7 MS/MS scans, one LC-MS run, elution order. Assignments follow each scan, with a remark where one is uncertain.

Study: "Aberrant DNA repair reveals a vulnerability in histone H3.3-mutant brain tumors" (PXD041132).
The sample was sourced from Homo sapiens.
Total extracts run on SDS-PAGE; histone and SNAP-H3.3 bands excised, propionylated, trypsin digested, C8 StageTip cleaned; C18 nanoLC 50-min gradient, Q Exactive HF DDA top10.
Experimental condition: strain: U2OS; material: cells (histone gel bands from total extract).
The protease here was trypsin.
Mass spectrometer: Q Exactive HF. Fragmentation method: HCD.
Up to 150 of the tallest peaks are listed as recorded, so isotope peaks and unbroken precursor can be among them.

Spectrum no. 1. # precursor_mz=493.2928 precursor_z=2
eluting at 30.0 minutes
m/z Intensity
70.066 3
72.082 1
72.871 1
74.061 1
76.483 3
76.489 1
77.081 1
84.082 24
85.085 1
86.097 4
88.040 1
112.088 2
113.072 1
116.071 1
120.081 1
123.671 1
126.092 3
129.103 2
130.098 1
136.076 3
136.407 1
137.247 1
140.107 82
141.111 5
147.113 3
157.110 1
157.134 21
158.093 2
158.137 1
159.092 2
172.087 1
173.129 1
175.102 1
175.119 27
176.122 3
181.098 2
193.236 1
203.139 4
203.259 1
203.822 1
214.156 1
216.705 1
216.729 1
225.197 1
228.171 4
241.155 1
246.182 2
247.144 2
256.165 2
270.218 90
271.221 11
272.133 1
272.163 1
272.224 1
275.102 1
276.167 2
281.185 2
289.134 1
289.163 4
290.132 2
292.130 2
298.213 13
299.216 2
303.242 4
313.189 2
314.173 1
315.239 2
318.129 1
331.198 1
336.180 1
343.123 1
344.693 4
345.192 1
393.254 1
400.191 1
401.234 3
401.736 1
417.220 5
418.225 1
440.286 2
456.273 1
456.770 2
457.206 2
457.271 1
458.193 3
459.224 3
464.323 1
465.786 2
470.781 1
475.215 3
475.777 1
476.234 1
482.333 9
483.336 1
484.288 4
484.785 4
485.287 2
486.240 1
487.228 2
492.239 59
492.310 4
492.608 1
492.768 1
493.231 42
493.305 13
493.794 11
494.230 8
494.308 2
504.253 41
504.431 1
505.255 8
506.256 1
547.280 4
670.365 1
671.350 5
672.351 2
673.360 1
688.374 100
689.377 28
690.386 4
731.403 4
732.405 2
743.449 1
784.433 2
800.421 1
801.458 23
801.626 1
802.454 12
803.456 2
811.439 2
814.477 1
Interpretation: K(prop)IK(prop)SQNR
Chance of being right: 0.90
Labelled peaks:
- y1, 175.119
- y2, 289.163
- y3, 417.220
- y4, 504.253
- y5, 688.374
- y5++, 344.693
- y6, 801.458
- y6++, 401.234
- b2, 298.213
- b3, 482.333
- y1-H2O, 157.110
- y1-NH3, 158.093
- y2-NH3, 272.133
- y3-NH3, 400.191
- y4-H2O, 486.240
- y4-NH3, 487.228
- y5-H2O, 670.365
- y5-NH3, 671.350
- y5-NH3++, 336.180
- y6-NH3, 784.433
- b2-NH3, 281.185
- b3-H2O, 464.323
- a1, 157.134
- a2, 270.218
- p-H2O++, 484.288
- int. K(prop)S, 272.163
- Imm-L/I, 86.097
- Imm-R-NH3, 112.088
- a1 M+1, 158.137
- y1 M+1, 176.122
- a2 M+1, 271.221
- a2 M+2, 272.224
- b2 M+1, 299.216
- y5++ M+1, 345.192
- y6++ M+1, 401.736
- y3 M+1, 418.225
- b3 M+1, 483.336
- p-H2O++ M+1, 484.785
- p-H2O++ M+2, 485.287
- y4 M+1, 505.255
- y4 M+2, 506.256
- y5-NH3 M+1, 672.351
- y5-NH3 M+2, 673.360
- y5 M+1, 689.377
- y5 M+2, 690.386
- y6 M+1, 802.454
- y6 M+2, 803.456

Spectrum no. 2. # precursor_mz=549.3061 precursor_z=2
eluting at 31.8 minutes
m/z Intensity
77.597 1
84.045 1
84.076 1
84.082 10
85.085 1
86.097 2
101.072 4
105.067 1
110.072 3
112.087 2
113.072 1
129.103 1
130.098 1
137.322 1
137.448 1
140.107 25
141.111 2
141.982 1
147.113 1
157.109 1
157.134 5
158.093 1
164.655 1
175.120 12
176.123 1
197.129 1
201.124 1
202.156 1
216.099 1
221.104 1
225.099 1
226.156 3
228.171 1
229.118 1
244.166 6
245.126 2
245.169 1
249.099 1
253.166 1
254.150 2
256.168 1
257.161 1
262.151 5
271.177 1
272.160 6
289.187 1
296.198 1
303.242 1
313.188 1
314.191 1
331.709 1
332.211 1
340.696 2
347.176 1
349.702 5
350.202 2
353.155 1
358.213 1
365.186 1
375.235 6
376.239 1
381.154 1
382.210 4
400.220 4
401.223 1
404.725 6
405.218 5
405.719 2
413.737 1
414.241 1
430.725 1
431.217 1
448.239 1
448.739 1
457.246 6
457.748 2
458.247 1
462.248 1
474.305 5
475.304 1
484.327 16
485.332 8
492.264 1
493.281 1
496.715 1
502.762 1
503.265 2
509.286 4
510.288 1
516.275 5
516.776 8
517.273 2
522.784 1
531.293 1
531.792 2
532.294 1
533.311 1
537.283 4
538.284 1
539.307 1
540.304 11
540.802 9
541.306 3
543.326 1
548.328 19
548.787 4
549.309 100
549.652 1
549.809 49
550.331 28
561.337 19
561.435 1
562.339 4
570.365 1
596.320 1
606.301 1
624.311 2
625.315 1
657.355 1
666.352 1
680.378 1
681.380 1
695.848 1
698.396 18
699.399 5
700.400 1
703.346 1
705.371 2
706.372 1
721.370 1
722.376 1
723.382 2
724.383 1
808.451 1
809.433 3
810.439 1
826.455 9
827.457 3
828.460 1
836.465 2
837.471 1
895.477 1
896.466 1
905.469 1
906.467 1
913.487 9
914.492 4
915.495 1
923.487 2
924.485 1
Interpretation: (prop)-KSQHSVLSR
Chance of being right: 0.50
Other contenders: K(prop)SQHSVLSR [0.40]
Localization is not certain.
Labelled peaks, taking the likeliest candidate:
- y1, 175.120
- y2, 262.151
- y3, 375.235
- y4, 474.305
- y5, 561.337
- y6, 698.396
- y6++, 349.702
- y7, 826.455
- y8, 913.487
- y8++, 457.246
- b2, 272.160
- b3, 400.220
- b4, 537.283
- b5, 624.311
- b6, 723.382
- b7, 836.465
- b8++, 462.248
- y1-H2O, 157.109
- y1-NH3, 158.093
- y2-NH3, 245.126
- y3-NH3, 358.213
- y5-H2O, 543.326
- y6-H2O++, 340.696
- y7-H2O, 808.451
- y7-NH3, 809.433
- y7-H2O++, 404.725
- y7-NH3++, 405.218
- y8-H2O, 895.477
- y8-NH3, 896.466
- y8-H2O++, 448.239
- b2-H2O, 254.150
- b3-H2O, 382.210
- b5-H2O, 606.301
- b6-H2O, 705.371
- a1, 157.134
- a2, 244.166
- a4, 509.286
- a5, 596.320
- p-H2O++, 540.304
- p++, 549.309
- int. LS, 201.124
- int. SQ, 216.099
- int. HS, 225.099
- int. SQH, 353.155
- Imm-Q-NH3, 84.045
- Imm-K-NH3, 84.082
- Imm-L/I, 86.097
- Imm-Q, 101.072
- Imm-H, 110.072
- Imm-R-NH3, 112.087
- Imm-K-NH3 M+1, 85.085
- y1 M+1, 176.123
- a2 M+1, 245.169
- y6++ M+1, 350.202
- y3 M+1, 376.239
- b3 M+1, 401.223
- y7-NH3++ M+1, 405.719
- y8-H2O++ M+1, 448.739
- y8++ M+1, 457.748
- y8++ M+2, 458.247
- y4 M+1, 475.304
- a4 M+1, 510.288
- b4 M+1, 538.284
- p-H2O++ M+1, 540.802
- p-H2O++ M+2, 541.306
- p++ M+1, 549.809
- y5 M+1, 562.339
- b5 M+1, 625.315
- y6 M+1, 699.399
- y6 M+2, 700.400
- b6-H2O M+1, 706.372
- b6 M+1, 724.383
- y7-NH3 M+1, 810.439
- y7 M+1, 827.457
- y7 M+2, 828.460
- b7 M+1, 837.471
- y8 M+1, 914.492
- y8 M+2, 915.495

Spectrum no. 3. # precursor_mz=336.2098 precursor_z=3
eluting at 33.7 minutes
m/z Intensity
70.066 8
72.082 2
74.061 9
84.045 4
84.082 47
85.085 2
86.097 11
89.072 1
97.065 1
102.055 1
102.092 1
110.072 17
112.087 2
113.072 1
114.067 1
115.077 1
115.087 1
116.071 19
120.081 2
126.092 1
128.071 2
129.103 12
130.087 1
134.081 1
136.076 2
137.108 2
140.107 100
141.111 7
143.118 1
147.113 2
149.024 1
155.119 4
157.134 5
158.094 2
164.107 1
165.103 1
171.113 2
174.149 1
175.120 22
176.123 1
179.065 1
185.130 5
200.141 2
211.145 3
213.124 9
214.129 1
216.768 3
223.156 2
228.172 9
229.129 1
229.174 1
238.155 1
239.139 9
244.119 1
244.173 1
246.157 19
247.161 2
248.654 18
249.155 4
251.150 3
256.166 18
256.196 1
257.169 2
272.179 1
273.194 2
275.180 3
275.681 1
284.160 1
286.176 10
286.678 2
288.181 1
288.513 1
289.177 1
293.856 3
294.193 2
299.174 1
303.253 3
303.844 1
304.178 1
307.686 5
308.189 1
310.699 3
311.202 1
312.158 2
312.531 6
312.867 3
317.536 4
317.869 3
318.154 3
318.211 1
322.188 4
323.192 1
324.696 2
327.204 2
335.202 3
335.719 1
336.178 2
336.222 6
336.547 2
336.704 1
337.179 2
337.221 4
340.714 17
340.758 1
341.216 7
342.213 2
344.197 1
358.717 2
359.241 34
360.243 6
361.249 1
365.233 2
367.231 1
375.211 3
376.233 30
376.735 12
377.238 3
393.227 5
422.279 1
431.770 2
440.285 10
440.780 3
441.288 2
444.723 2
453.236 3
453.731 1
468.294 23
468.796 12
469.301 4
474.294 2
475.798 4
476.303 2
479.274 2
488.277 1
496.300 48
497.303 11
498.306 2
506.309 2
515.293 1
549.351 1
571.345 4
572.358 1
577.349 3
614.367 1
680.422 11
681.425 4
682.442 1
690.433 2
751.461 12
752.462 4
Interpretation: AK(prop)AK(prop)HLAR
Chance of being right: 0.90
Labelled peaks:
- y1, 175.120
- y2, 246.157
- y3, 359.241
- y4, 496.300
- y4++, 248.654
- y5, 680.422
- y5++, 340.714
- y6, 751.461
- y6++, 376.233
- y7++, 468.294
- y7+++, 312.531
- b2, 256.166
- b3, 327.204
- b3++, 164.107
- b5++, 324.696
- y1-NH3, 158.094
- y2-NH3, 229.129
- y3-NH3, 342.213
- y4-NH3, 479.274
- b2-H2O, 238.155
- b2-NH3, 239.139
- a2, 228.172
- int. LA-CO, 157.134
- int. LA, 185.130
- int. HL-CO, 223.156
- int. HL, 251.150
- int. K(prop)H-CO, 294.193
- int. K(prop)H, 322.188
- int. AK(prop)H, 393.227
- int. K(prop)AK(prop), 440.285
- int. AK(prop)HL, 506.309
- int. K(prop)AK(prop)H, 577.349
- Imm-L/I, 86.097
- Imm-H, 110.072
- Imm-R-NH3, 112.087
- y1 M+1, 176.123
- a2 M+1, 229.174
- y2 M+1, 247.161
- y4++ M+1, 249.155
- b2 M+1, 257.169
- y7+++ M+1, 312.867
- int. K(prop)H M+1, 323.192
- y5++ M+1, 341.216
- y3 M+1, 360.243
- y3 M+2, 361.249
- y6++ M+1, 376.735
- y6++ M+2, 377.238
- int. K(prop)AK(prop) M+1, 441.288
- y7++ M+1, 468.796
- y7++ M+2, 469.301
- y4 M+1, 497.303
- y4 M+2, 498.306
- y5 M+1, 681.425
- y6 M+1, 752.462

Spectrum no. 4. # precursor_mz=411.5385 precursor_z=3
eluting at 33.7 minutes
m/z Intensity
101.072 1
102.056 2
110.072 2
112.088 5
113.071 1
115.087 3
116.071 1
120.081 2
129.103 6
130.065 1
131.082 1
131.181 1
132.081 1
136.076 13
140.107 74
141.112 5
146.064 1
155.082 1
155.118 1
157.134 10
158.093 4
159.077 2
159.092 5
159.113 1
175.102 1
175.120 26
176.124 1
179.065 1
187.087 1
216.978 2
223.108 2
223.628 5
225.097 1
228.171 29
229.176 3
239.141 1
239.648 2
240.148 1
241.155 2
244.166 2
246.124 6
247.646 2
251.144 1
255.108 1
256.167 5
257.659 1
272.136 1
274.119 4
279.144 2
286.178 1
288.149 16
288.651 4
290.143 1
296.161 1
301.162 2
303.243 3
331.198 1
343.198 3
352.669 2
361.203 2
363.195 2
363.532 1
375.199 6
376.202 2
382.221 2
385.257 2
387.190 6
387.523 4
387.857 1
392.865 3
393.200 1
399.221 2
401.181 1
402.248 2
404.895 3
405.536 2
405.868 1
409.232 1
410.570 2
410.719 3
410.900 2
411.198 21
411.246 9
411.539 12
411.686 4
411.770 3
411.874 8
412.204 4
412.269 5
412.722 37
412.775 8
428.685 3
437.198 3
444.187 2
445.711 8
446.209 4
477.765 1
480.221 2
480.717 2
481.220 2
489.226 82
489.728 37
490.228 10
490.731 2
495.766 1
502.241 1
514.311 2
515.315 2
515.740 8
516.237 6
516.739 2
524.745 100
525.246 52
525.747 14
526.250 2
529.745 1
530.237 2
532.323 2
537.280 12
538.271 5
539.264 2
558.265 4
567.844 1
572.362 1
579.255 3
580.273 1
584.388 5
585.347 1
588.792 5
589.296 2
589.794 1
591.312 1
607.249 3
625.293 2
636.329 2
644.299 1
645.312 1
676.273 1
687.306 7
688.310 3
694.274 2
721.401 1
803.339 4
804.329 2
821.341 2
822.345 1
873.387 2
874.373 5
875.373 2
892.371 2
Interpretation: K(prop)ASWEERDR
Chance of being right: 0.90
Labelled peaks:
- y1, 175.120
- y2, 290.143
- y3++, 223.628
- y4++, 288.149
- y5++, 352.669
- y6++, 445.711
- y7++, 489.226
- y8++, 524.745
- b2, 256.167
- b3, 343.198
- b8++, 529.745
- y1-NH3, 158.093
- y2-H2O, 272.136
- y4-NH3, 558.265
- y4-H2O++, 279.144
- y5-NH3, 687.306
- y6-NH3, 873.387
- y6-NH3++, 437.198
- y7-H2O++, 480.221
- y7-NH3++, 480.717
- y8-H2O++, 515.740
- b2-NH3, 239.141
- a1, 157.134
- a2, 228.171
- p-H2O+++, 405.536
- p+++, 411.539
- int. AS-CO, 131.082
- int. AS, 159.077
- int. SW-CO, 246.124
- int. SW, 274.119
- int. ERD, 401.181
- Imm-E, 102.056
- Imm-R-NH3, 112.088
- Imm-W, 159.092
- y1 M+1, 176.124
- a2 M+1, 229.176
- y4++ M+1, 288.651
- p-H2O+++ M+1, 405.868
- p+++ M+1, 411.874
- p+++ M+2, 412.204
- y6++ M+1, 446.209
- y7-NH3++ M+1, 481.220
- y7++ M+1, 489.728
- y7++ M+2, 490.228
- y7++ M+3, 490.731
- y8-H2O++ M+1, 516.237
- y8-H2O++ M+2, 516.739
- y8++ M+1, 525.246
- y8++ M+2, 525.747
- y8++ M+3, 526.250
- y5-NH3 M+1, 688.310

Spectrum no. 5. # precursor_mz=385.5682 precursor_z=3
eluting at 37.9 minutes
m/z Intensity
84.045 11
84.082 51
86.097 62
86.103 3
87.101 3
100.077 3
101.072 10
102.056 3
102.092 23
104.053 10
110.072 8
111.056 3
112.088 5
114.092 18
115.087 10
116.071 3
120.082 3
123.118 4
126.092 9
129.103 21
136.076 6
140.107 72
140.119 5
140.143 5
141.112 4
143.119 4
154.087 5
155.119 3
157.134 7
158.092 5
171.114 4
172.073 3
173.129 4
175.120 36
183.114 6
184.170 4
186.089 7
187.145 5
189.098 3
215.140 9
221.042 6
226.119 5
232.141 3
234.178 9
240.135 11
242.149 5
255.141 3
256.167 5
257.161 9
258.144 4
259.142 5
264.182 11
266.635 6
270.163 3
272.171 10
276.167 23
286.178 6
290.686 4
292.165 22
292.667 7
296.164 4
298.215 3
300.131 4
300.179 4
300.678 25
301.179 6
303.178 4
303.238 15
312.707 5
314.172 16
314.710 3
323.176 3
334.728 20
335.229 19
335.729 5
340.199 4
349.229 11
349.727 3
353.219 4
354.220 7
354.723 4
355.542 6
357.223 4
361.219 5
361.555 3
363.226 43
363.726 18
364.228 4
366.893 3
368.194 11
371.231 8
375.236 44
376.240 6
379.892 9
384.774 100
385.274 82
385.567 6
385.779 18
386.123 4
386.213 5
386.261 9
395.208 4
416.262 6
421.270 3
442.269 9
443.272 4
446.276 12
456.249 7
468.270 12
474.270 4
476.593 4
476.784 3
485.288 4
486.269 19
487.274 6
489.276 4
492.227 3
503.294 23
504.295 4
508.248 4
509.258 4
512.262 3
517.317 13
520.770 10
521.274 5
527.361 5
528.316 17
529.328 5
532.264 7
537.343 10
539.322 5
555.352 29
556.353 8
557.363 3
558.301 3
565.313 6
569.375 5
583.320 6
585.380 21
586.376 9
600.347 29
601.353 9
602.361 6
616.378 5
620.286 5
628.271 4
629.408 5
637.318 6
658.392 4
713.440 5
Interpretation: KEK(prop)LPQVTR
Chance of being right: 0.75
Other contenders: K(prop)EKLPQVTR [0.10]
Localization is not certain.
Labelled peaks, taking the likeliest candidate:
- y1, 175.120
- y2, 276.167
- y3, 375.236
- y4, 503.294
- y5, 600.347
- y5++, 300.678
- y6++, 357.223
- b2, 258.144
- b3, 442.269
- b4, 555.352
- y1-NH3, 158.092
- y2-NH3, 259.142
- y4-H2O, 485.288
- y4-NH3, 486.269
- y5-NH3, 583.320
- y5-NH3++, 292.165
- b2-H2O, 240.135
- b4-H2O, 537.343
- p-NH3+++, 379.892
- p+++, 385.567
- Imm-E-H2O, 84.045
- Imm-K-NH3, 84.082
- Imm-L/I, 86.097
- Imm-Q, 101.072
- Imm-E, 102.056
- Imm-R-NH3, 112.088
- Imm-L/I M+1, 87.101
- y5-NH3++ M+1, 292.667
- y5++ M+1, 301.179
- y3 M+1, 376.240
- b3 M+1, 443.272
- y4-NH3 M+1, 487.274
- y4 M+1, 504.295
- b4 M+1, 556.353
- y5 M+1, 601.353
- y5 M+2, 602.361

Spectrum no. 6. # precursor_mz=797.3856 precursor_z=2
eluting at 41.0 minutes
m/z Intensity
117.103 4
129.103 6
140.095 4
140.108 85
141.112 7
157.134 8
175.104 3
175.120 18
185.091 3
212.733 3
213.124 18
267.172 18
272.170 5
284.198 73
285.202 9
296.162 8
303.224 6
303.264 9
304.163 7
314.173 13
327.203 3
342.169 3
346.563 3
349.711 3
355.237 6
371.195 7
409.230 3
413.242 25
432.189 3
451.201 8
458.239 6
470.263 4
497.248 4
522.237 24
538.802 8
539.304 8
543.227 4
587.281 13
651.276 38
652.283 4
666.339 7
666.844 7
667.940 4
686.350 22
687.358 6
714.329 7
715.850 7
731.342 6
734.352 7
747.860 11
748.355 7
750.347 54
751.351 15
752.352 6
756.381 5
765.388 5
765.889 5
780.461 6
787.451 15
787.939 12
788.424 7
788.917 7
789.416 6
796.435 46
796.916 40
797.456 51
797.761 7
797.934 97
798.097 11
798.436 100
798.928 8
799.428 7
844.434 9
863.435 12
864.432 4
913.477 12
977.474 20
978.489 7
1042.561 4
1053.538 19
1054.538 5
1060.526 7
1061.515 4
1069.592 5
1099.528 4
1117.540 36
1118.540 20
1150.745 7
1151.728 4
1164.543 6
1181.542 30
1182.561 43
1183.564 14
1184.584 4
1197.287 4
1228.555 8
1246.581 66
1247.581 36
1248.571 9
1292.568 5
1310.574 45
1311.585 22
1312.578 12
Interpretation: VK(lac)EGMNIVEAM(ox)ER
Chance of being right: 0.65
Labelled peaks:
- y1, 175.120
- y2, 304.163
- y3, 451.201
- y4, 522.237
- y5, 651.276
- y6, 750.347
- y7, 863.435
- y8, 977.474
- y12++, 747.860
- b6, 731.342
- b7, 844.434
- y4-CH4SO, 458.239
- y5-CH4SO, 587.281
- y6-CH4SO, 686.350
- y8-CH4SO, 913.477
- y12-CH4SO++, 715.850
- p-CH4SO++, 765.388
- int. NIV, 327.203
- int. IVEA, 413.242
- y5 M+1, 652.283
- y6-CH4SO M+1, 687.358
- y12++ M+1, 748.355
- y6 M+1, 751.351
- y6 M+2, 752.352
- p-CH4SO++ M+1, 765.889
- y7 M+1, 864.432

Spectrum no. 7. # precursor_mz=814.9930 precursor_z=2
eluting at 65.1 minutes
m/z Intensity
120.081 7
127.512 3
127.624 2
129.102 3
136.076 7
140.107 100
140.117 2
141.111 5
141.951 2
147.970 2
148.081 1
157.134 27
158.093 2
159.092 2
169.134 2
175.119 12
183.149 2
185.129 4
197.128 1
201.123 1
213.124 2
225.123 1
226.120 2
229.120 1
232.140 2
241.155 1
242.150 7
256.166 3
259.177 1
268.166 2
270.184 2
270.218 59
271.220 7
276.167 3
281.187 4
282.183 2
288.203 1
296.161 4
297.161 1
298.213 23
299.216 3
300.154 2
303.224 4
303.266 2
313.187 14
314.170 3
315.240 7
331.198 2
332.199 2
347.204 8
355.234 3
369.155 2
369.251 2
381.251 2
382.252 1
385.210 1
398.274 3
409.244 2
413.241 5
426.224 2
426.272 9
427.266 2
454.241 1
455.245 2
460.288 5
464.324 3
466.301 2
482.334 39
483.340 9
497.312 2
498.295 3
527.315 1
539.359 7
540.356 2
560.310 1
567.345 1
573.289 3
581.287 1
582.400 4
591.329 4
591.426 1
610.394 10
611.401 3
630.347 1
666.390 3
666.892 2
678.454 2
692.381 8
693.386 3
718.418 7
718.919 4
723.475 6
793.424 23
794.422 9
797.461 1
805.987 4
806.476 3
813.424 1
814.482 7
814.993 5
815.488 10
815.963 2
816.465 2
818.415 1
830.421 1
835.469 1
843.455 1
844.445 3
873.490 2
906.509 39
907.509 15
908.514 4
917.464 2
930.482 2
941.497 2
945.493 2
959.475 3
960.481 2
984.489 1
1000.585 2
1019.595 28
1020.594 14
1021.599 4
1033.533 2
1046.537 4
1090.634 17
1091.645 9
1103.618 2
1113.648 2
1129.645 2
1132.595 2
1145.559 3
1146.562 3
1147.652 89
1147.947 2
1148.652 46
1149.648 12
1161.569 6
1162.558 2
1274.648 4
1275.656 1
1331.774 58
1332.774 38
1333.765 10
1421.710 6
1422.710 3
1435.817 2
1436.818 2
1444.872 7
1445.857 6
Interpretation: K(prop)LK(prop)GAILTTMLATR
Chance of being right: 0.90
Labelled peaks:
- y1, 175.119
- y2, 276.167
- y3, 347.204
- y4, 460.288
- y5, 591.329
- y6, 692.381
- y7, 793.424
- y8, 906.509
- y9, 1019.595
- y10, 1090.634
- y11, 1147.652
- y12, 1331.774
- y12++, 666.390
- b2, 298.213
- b3, 482.334
- b4, 539.359
- b5, 610.394
- b6, 723.475
- y1-NH3, 158.093
- y11-H2O, 1129.645
- b2-NH3, 281.187
- b3-H2O, 464.324
- a1, 157.134
- a2, 270.218
- a5, 582.400
- p-H2O++, 805.987
- p-NH3++, 806.476
- p++, 814.993
- int. AI, 185.129
- int. K(prop)G, 242.150
- int. K(prop)GA, 313.187
- int. LK(prop)G, 355.234
- int. LK(prop)GA, 426.272
- a2 M+1, 271.220
- b2 M+1, 299.216
- b3 M+1, 483.340
- b5 M+1, 611.401
- y12++ M+1, 666.892
- y6 M+1, 693.386
- y7 M+1, 794.422
- p++ M+1, 815.488
- y8 M+1, 907.509
- y8 M+2, 908.514
- y9 M+1, 1020.594
- y9 M+2, 1021.599
- y10 M+1, 1091.645
- y11 M+1, 1148.652
- y11 M+2, 1149.648
- y12 M+1, 1332.774